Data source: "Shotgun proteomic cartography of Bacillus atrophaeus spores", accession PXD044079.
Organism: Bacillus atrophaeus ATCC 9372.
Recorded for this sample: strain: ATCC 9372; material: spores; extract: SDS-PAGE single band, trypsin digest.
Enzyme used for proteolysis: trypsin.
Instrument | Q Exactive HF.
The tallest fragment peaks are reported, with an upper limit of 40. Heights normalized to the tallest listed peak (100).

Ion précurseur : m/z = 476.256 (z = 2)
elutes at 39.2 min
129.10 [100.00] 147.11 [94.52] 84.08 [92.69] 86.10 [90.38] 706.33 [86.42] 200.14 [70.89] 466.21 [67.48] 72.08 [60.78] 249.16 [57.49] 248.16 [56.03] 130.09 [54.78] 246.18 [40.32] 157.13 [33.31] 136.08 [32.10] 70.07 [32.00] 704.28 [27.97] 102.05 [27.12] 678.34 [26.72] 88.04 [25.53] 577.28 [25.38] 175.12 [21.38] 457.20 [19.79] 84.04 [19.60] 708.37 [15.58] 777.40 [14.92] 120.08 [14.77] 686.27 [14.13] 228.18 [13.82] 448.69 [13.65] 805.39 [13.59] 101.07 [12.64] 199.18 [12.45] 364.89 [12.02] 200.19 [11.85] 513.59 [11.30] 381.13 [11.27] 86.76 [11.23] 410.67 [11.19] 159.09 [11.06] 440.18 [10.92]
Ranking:
1. RWAYEVK (0.85)
2. something else (0.15)
Modifications: none
Molecular formula: C45H66N12O11
Calculated monoisotopic mass: 950.4974 Da
Explained intensity: 51%
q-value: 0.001
Observed mass: 950.497 Da
Stretches of unproven order: R1-Y4
Fragment annotation:
m/z 147.11: y1
m/z 246.18: y2
m/z 577.28: b4
m/z 706.33: b5
m/z 805.39: b6
m/z 129.10: y1-H2O
m/z 130.09: y1-NH3
m/z 678.34: a5
m/z 777.40: a6
m/z 72.08: imm. V
m/z 84.04: imm. E-H2O
m/z 84.08: imm. K-NH3
m/z 102.05: imm. E
m/z 136.08: imm. Y
m/z 159.09: imm. W